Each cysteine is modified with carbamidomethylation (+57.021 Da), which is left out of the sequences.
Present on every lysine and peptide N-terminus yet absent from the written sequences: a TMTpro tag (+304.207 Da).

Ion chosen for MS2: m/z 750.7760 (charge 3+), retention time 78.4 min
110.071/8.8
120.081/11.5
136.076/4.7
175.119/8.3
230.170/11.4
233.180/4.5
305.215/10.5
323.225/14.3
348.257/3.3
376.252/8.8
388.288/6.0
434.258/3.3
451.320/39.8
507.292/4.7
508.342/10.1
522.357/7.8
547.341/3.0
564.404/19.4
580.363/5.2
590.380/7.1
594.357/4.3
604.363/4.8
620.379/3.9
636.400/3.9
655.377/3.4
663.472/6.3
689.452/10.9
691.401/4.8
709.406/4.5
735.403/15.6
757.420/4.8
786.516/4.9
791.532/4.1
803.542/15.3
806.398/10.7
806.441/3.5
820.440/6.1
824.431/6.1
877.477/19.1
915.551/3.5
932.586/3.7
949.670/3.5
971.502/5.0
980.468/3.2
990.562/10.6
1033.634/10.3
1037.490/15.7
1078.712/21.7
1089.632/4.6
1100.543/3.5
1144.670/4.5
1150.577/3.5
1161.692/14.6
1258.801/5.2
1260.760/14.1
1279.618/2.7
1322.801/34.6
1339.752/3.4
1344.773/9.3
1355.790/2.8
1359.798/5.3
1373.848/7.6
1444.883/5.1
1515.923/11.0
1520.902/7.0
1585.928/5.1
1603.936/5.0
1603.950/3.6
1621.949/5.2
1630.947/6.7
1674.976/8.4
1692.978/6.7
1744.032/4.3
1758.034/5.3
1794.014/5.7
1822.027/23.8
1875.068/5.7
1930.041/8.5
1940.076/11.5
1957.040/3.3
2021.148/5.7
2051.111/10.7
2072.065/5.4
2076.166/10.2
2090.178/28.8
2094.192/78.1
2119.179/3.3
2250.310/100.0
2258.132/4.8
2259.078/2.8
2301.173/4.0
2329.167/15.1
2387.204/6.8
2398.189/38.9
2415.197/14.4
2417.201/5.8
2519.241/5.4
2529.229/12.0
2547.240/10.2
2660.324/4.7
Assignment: AMLDAALVQTEPVKR
Estimated probability: 99%
Modifications: only the fixed ones
Formula: C87[13C]14H174N22[15N]4O28S
Bonds covered: 12 of 14
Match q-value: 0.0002
Observed mass: 2249.306 Da
Residues the ladder does not order: P12-K14
Labelled peaks: y1 175.119, intact tag 305.215, a1 348.257, b1 376.252, b2 507.292, b3 620.379, b4 735.403, y4-NH3 786.516, y4 803.542, b5 806.441, b6 877.477, y5-NH3 915.551, y5 932.586, b7 990.562, y6 1033.634, b8 1089.632, y7-NH3 1144.670, y7 1161.692, y8 1260.760, y9 1373.848, y10 1444.883, y11 1515.923, y12 1630.947, y13 1744.032, y14 1875.068, precursor 2250.310

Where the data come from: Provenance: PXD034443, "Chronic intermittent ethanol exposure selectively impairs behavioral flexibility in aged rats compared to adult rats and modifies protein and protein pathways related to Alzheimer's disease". Sample source (organism): Rattus norvegicus. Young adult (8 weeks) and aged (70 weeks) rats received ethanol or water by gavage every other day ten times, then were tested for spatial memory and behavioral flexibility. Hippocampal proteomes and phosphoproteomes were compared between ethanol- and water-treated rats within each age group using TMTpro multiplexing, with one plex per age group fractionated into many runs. Digested with trypsin. The data come from Q Exactive HF.